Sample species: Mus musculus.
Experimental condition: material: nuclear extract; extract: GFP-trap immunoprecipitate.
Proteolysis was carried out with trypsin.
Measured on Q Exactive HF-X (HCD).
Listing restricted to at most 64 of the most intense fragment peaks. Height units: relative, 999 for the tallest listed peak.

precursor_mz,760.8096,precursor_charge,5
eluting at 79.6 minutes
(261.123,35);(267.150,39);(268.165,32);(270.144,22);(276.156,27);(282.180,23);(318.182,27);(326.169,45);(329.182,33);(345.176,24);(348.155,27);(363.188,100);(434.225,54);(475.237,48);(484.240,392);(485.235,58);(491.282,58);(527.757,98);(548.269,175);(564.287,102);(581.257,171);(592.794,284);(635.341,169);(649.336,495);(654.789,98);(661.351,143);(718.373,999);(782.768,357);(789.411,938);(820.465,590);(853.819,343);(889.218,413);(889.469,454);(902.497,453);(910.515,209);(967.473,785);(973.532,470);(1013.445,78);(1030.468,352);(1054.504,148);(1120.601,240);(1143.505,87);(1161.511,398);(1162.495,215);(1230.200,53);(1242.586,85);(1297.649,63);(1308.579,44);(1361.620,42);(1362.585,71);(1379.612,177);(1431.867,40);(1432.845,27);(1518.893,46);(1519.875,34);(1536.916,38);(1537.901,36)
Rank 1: IRGTSYQSPHGIPIDLLDRLLIVSTSPYSEKDTK (confidence 90%)
Modified residues: none | Chemical formula: C169H275N45O54 | Calculated monoisotopic mass: 3799.0156 Da | Explained intensity: 34% | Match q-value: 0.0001 | Species: Mus musculus | Order taken from the database: I1-H10, P13-L21, S24-T25, P27-E30, D32-K34
Assigned peaks: 268.165 is internal GIP, 326.169 is internal PID, 345.176 is y3-H2O, 348.155 is internal SPY, 363.188 is y3, 475.237 is y8-H2O 2+, 484.240 is y8 2+, 491.282 is y4, 527.757 is y9 2+, 564.287 is b10 2+, 592.794 is b11 2+, 649.336 is b12 2+, 782.768 is b21 3+, 820.465 is b22 3+, 967.473 is y8, 1054.504 is y9, 1230.200 is b22 2+, 1242.586 is y11
Likely also present: IQSSLEEENMFAIAGINASEK (3+, m/z 761.04): 276.156 is y2, 329.182 is b3, 434.225 is y4, 548.269 is y5, 661.351 is y6, 718.373 is y7, 789.411 is y8, 902.497 is y9, 973.532 is y10, 1030.468 is b9, 1120.601 is y11, 1161.511 is b10, 1308.579 is b11, 1379.612 is b12